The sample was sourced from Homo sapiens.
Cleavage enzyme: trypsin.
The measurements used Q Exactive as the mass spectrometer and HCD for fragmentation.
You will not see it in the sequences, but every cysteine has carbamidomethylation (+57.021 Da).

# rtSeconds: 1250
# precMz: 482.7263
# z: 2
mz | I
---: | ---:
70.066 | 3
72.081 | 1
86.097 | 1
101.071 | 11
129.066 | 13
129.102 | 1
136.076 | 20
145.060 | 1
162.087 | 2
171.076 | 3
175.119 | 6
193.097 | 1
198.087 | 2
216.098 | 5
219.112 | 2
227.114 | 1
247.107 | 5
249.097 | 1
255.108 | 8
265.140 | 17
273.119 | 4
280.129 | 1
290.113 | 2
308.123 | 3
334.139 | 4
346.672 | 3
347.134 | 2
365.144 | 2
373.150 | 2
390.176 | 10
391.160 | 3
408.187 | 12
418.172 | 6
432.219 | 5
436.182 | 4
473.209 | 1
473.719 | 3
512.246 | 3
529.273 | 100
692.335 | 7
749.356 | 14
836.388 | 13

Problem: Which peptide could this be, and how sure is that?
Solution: GASGYPGAER
Conf.: very strong

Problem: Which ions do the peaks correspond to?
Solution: 70.066 = imm(P), 101.071 = a2, 129.066 = b2, 136.076 = imm(Y), 145.060 = int. SG, 175.119 = y1, 198.087 = b3-H2O, 216.098 = b3, 255.108 = b4-H2O, 265.140 = y5²⁺, 273.119 = b4, 290.113 = int. SGY-H2O, 308.123 = int. SGY, 346.672 = y6²⁺, 408.187 = a5, 418.172 = b5-H2O, 432.219 = y4, 436.182 = b5, 473.719 = precursor-H2O²⁺, 512.246 = y5-NH3, 529.273 = y5, 692.335 = y6, 749.356 = y7, 836.388 = y8